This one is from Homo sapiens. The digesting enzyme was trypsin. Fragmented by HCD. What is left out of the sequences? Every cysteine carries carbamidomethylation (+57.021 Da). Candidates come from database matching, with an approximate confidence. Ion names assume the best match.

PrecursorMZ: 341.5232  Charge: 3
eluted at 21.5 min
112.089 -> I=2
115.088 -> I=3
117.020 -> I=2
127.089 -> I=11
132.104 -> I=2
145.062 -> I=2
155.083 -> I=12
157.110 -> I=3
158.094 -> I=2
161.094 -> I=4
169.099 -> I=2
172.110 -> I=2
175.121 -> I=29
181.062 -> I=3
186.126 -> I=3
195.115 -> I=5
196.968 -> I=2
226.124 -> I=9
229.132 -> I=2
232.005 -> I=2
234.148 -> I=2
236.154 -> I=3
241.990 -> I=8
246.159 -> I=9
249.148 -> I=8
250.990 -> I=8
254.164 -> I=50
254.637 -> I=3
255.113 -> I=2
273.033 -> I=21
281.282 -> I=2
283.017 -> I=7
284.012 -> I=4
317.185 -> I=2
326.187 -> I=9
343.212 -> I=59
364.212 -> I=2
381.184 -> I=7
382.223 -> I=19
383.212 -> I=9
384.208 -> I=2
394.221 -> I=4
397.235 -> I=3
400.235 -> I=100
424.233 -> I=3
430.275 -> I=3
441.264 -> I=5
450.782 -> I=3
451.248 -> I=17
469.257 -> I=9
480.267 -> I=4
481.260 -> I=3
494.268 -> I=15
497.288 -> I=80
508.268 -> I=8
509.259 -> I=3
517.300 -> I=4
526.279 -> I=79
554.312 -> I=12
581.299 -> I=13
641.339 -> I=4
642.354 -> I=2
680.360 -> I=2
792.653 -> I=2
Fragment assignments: 175.12 y1, 246.16 y2, 343.21 y3, 172.11 y3^2+, 400.24 y4, 497.29 y5, 249.15 y5^2+, 554.31 y6, 641.34 y7, 254.16 b2, 382.22 b3, 469.26 b4, 526.28 b5, 680.36 b7, 157.11 y1-H2O, 158.09 y1-NH3, 229.13 y2-NH3, 326.19 y3-NH3, 383.21 y4-NH3, 480.27 y5-NH3, 236.15 b2-H2O, 364.21 b3-H2O, 451.25 b4-H2O, 226.12 b4-H2O^2+, 508.27 b5-H2O, 254.64 b5-H2O^2+, 441.26 a4, 127.09 int(GP-CO), 145.06 int(SG), 155.08 int(GP), 169.10 int(PA), 112.09 Imm-R-NH3
Interpretation: RPQSGPGPAR, secure
Formula: C42H71N17O13; Calculated monoisotopic mass: 1021.5417 Da; Share of listed intensity explained: 79%; Cleavages seen: 8 of 9; Observed mass: 1021.548 Da